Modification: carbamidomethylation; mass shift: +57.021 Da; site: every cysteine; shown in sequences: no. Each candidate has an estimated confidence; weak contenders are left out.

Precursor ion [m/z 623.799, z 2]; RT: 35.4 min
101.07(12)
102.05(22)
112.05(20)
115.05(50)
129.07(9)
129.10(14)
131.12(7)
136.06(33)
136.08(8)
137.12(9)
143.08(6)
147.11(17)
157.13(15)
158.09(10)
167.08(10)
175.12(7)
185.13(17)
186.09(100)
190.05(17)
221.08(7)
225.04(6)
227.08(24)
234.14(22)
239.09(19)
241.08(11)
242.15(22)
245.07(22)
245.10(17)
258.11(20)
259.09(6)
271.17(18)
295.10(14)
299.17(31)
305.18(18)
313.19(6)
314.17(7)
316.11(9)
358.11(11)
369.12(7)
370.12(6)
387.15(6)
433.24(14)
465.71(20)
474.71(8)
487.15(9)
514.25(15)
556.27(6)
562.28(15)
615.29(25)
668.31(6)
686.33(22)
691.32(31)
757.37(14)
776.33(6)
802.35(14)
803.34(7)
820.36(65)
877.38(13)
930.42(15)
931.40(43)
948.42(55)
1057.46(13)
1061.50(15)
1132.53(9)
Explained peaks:
101.07	immonium Q
102.05	immonium E
115.05	b_1
129.10	y_1-H2O
147.11	y_1
157.13	internal-AL-CO
158.09	a_2
185.13	internal-AL
186.09	b_2
234.14	y_2
241.08	internal-EE-H2O
242.15	internal-LQ
258.11	internal-QE
259.09	internal-EE
271.17	a_3
299.17	b_3
305.18	y_3
313.19	internal-ALQ
387.15	internal-QEE
433.24	y_4
465.71	y_8-H2O^2
474.71	y_8^2
556.27	b_5
562.28	y_5
691.32	y_6
802.35	y_7-H2O
803.34	y_7-NH3
820.36	y_7
930.42	y_8-H2O
931.40	y_8-NH3
948.42	y_8
1061.50	y_9
1132.53	y_10
Peptide: (carb)-AALQEEEQASK, very strong, 99%
Mods: carbamylation on the N-terminus
Elemental formula: C50H83N15O22
Backbone bonds with an ion: 10 of 10
From protein: Kinesin-like protein KIF2A (KIF2A, O00139)
Location: 686-696
Protein's organism: Homo sapiens

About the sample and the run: Biological source: Homo sapiens. Sample conditions: extract: whole proteome; method: triplex SILAC (light/medium/heavy), basic reversed-phase fractionation, Q Exactive; silac mix: light lenalidomide 1 uM, medium lenalidomide 10 uM, heavy DMSO; fraction: A. The peptides come from proteins digested with trypsin. Dissociation method: HCD.